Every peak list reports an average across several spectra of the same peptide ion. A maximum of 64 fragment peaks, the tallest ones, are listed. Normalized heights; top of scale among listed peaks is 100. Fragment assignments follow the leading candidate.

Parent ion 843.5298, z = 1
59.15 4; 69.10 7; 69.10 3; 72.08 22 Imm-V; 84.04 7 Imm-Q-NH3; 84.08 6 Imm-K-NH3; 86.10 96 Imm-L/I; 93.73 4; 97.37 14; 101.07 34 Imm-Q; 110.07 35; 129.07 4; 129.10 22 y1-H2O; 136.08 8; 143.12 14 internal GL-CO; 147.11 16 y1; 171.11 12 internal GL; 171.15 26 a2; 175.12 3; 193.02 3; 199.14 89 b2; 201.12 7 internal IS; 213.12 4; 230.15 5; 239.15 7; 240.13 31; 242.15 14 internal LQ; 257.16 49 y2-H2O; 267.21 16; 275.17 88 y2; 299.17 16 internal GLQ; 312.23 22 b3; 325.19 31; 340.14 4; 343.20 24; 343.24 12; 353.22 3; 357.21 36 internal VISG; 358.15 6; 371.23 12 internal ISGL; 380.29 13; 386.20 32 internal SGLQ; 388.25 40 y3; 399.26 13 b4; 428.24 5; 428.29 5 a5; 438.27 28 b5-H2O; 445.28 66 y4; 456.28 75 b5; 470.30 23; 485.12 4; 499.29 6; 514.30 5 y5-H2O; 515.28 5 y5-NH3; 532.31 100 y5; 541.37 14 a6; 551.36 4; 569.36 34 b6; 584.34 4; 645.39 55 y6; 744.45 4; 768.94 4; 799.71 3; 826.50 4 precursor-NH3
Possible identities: {"VVISGLQK": "confident"}
Chemical formula: C38H70N10O11
Theoretical neutral mass: 842.5226 Da
Cleavages seen: 6 of 7
From protein: Multidrug efflux pump subunit AcrA (acrA, P0AE06)
Organism: Escherichia coli
Order not shown by the fragments: none

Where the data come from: Material from Escherichia coli was analysed. Fragmentation was carried out by HCD.